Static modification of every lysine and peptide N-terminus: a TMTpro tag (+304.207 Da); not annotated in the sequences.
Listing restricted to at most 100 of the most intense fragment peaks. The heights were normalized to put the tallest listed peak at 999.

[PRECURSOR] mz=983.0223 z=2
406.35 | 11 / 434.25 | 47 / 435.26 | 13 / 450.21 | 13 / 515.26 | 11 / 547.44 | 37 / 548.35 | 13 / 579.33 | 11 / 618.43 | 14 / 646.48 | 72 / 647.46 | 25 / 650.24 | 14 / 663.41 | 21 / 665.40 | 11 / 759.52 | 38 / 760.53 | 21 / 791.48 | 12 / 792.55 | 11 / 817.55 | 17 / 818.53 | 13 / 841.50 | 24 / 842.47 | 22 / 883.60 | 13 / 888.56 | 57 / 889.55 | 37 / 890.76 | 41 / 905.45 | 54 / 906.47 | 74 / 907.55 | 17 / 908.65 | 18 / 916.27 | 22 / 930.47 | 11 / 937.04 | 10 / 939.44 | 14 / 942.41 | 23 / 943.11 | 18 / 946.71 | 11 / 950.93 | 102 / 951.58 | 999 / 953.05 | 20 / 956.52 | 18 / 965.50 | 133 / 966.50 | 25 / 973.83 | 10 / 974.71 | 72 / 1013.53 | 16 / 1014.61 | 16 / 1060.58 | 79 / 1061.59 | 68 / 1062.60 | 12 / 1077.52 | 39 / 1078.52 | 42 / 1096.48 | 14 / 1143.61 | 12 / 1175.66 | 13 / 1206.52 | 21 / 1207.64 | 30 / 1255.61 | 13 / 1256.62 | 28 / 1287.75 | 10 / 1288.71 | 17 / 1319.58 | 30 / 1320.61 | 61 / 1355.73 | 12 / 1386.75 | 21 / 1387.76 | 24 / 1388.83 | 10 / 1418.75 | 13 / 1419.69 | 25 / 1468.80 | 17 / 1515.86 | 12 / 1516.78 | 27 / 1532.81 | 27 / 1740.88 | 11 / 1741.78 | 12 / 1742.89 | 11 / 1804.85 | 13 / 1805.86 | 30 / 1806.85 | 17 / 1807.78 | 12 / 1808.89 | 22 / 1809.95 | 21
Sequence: ELVLEGDNLVEM(+15.99)QR (99%)
Mods: oxidation on M12; Elemental formula: C77[13C]7H142N20[15N]2O29S; Theoretical neutral mass: 1964.0209 Da; Share of listed intensity explained: 20%; Protein's organism: Drosophila melanogaster; Measured neutral mass: 1964.030 Da; Residues whose order the peaks leave open: G6-D7, N8-L9, M12-R14
Interpreted peaks:
b1	434.25
b1 isotope	435.26
b2	547.44
b2 isotope	548.35
b3	646.48
b3 isotope	647.46
b4	759.52
b4 isotope	760.53
b5	888.56
b5 isotope	889.55
y7	905.45
b7	1060.58
y9	1077.52
y10	1206.52
b9	1287.75
y11	1319.58
b10	1386.75
b11	1515.86

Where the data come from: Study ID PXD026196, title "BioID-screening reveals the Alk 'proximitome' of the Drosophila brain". Species: Drosophila melanogaster. Sample details: material: larval brain; extract: streptavidin pull-down of biotinylated proteins. The digestion used trypsin. Acquisition details: instrument Orbitrap Fusion Lumos, fragmentation CID. The fragment scans are low resolution (about ±0.5 m/z).